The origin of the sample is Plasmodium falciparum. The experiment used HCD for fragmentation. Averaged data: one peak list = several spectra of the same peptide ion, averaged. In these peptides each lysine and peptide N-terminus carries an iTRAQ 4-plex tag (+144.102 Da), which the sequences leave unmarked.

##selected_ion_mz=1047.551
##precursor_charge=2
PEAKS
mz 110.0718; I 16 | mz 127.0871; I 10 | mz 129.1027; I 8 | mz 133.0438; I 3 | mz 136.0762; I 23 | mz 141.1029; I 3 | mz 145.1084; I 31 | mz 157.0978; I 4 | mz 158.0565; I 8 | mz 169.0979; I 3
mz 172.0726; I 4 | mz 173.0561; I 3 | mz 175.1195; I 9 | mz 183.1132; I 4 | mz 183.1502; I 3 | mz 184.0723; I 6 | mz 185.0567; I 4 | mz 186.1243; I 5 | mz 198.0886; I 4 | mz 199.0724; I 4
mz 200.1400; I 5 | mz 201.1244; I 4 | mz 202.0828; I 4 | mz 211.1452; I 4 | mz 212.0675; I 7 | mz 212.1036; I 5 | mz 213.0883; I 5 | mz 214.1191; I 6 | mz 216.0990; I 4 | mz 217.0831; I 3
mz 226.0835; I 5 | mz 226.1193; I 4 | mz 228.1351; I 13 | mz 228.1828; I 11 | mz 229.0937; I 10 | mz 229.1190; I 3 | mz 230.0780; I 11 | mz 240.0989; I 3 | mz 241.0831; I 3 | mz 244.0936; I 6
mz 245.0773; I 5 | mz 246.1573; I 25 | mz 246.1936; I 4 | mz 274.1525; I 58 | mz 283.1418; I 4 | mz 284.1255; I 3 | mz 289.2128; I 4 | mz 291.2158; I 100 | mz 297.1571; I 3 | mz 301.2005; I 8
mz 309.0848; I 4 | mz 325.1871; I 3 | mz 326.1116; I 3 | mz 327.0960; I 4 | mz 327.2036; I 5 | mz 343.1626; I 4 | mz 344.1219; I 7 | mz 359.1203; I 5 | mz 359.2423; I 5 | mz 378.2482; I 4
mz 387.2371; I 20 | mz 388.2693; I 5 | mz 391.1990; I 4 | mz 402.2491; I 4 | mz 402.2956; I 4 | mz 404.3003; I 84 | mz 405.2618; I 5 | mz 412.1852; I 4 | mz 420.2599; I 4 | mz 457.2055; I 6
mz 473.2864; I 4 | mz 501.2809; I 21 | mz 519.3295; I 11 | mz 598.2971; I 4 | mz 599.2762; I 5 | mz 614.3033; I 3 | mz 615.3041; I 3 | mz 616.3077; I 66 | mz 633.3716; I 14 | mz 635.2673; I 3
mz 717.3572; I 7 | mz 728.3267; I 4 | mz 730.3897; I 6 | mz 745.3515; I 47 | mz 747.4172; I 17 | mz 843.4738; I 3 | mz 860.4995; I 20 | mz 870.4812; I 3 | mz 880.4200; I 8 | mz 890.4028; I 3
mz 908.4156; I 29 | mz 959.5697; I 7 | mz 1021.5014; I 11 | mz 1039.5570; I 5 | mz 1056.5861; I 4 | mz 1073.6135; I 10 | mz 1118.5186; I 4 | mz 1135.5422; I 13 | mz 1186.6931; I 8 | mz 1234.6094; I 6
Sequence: EINDEYLNVLNNDIK
Conf.: 99%
Modifications: only the fixed ones
Elemental formula: C86[13C]6H148N22[15N]2O31
Monoisotopic mass: 2093.0884 Da
Matched intensity: 77%
Backbone bonds with an ion: 14 of 14
Ion assignments: 136.0762 Y immonium, 145.1084 cleaved tag, 186.1243 int NV-CO, 200.1400 int IN-CO, 201.1244 int DI-CO, 202.0828 int ND-CO, 214.1191 int NV, 217.0831 int DE-CO, 228.1351 int IN, 229.0937 int NN, 229.1190 int DI, 230.0780 int ND, 245.0773 int DE, 246.1573 a1, 274.1525 b1, 291.2158 y1, 327.2036 int LNV, 343.1626 int IND, 344.1219 int NND, 359.1203 int NDE, 359.2423 a2, 387.2371 b2, 391.1990 int YLN, 404.3003 y2, 457.2055 int LNND, 473.2864 a3, 501.2809 b3, 519.3295 y3, 598.2971 b4-H2O, 599.2762 b4-NH3, 616.3077 b4, 633.3716 y4, 717.3572 a5, 728.3267 b5-NH3, 730.3897 y5-NH3, 745.3515 b5, 747.4172 y5, 843.4738 y6-NH3, 860.4995 y6, 880.4200 a6, 890.4028 b6-H2O, 908.4156 b6, 959.5697 y7, 1021.5014 b7, 1056.5861 y8-NH3, 1073.6135 y8, 1118.5186 b8-NH3, 1135.5422 b8, 1186.6931 y9, 1234.6094 b9